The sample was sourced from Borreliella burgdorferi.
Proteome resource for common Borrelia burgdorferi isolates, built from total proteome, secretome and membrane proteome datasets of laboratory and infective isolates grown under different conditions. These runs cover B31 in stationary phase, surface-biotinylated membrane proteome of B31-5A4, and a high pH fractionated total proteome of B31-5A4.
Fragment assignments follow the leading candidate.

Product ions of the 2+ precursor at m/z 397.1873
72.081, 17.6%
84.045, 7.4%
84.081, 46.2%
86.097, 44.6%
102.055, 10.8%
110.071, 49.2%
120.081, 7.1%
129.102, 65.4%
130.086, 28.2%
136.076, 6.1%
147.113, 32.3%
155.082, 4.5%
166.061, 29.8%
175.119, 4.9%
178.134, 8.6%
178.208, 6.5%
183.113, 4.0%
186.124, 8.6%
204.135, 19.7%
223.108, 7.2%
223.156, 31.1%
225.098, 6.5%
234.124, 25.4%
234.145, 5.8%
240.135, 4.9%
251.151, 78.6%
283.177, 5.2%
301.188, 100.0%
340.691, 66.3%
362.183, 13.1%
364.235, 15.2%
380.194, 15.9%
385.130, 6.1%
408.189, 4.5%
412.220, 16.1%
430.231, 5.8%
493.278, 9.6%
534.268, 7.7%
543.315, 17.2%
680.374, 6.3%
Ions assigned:
* 147.113 = y1
* 204.135 = y2
* 301.188 = y3
* 430.231 = y4
* 129.102 = y1-H2O
* 130.086 = y1-NH3
* 186.124 = y2-H2O
* 283.177 = y3-H2O
* 412.220 = y4-H2O
* 84.045 = Imm-E-H2O
* 84.081 = Imm-K-NH3
* 102.055 = Imm-E
* 136.076 = Imm-Y
Peptide: (ac)-GYTEPGK (confidence 0.90)
Mods: acetylation on the N-terminus
Calculated mass: 792.3654 Da
Matched intensity: 41%
Bonds covered: 4 of 6
Residues whose order the peaks leave open: G1-T3